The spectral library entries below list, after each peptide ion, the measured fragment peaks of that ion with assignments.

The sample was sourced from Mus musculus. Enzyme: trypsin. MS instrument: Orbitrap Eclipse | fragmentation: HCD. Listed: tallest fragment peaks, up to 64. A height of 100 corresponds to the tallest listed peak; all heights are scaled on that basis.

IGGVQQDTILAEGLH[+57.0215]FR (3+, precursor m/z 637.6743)
120.081[32] immonium F
129.102[46]
136.076[16]
143.118[34] a2
147.113[14]
171.113[25] b2
175.119[24] y1
181.633[23]
186.123[12]
187.144[29] internal TI-CO
190.053[21]
197.128[11] internal TI-H2O
201.124[10]
214.117[12] internal GGV
215.139[11] internal TI
228.134[57] b3
233.165[22]
240.099[15]
256.202[19]
257.125[11] internal QQ
299.208[32]
322.188[30] y2
408.213[11] y6^2
438.162[11]
443.729[22] y7^2
456.174[18]
500.272[34] y8^2
516.268[24] y3
517.595[13]
522.940[19]
523.267[18]
551.243[13]
569.261[10]
589.287[24]
607.339[10] y10^2
628.827[12]
629.354[17] y4
664.849[21] y11^2
686.371[43] y5
719.880[14] y12-H2O^2
720.374[19] y12-NH3^2
728.882[34] y12^2
771.428[30]
775.382[14]
781.387[11] b8-H2O
783.907[44] y13-H2O^2
784.403[57] y13-NH3^2
792.907[37] y13^2
796.387[11]
799.398[11] b8
815.419[57] y6
816.412[18]
848.427[10]
886.453[100] y7
890.452[14] y16-H2O^2
894.464[10] b9-H2O
899.465[37] y16^2
912.483[11] b9
937.599[14]
999.537[94] y8
1112.620[24] y9
1213.677[19] y10
1214.654[10]
1328.695[28] y11
Assignment confidence: very likely

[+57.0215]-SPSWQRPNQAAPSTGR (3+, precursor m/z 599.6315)
110.071[6]
117.066[12] a1
129.102[22]
133.044[5]
136.075[8]
141.102[8] internal AP-CO
143.118[7]
147.112[7]
157.097[5] internal PS-CO
159.077[5] internal TG
159.092[9] immonium W
169.097[15] internal AP
173.128[5]
175.119[18] y1
181.660[7]
185.092[8] internal PS
186.124[6]
190.065[6]
197.092[9]
199.107[5]
210.025[19]
212.103[5] internal PN
214.119[6] a2
235.086[6]
242.113[7] b2
244.165[5]
259.140[10] y5^2
515.262[11]
517.274[44] y5
547.268[7]
551.949[9]
568.782[5]
569.287[8] y11-NH3^2
569.778[5] b9^2
577.805[14] y11^2
583.318[10]
588.315[15] y6
589.345[7]
628.343[7]
633.325[7] y12-NH3^2
641.836[27] y12^2
659.348[9] y7
718.384[10]
726.367[5] y13-NH3^2
734.875[34] y13^2
735.378[34] y13^2 isotope
769.384[7]
769.881[12] y14-NH3^2
778.392[83] y14^2
778.892[100] y14^2 isotope
783.377[6] b14^2
783.881[7] b14^2 isotope
784.392[8]
818.417[12]
819.440[19]
821.441[6]
826.917[33] y15^2
827.423[49] y15^2 isotope
869.478[8]
887.449[7]
981.469[8] y10-NH3
998.503[14] y10
1000.523[6]
1029.511[6]
Assignment confidence: very likely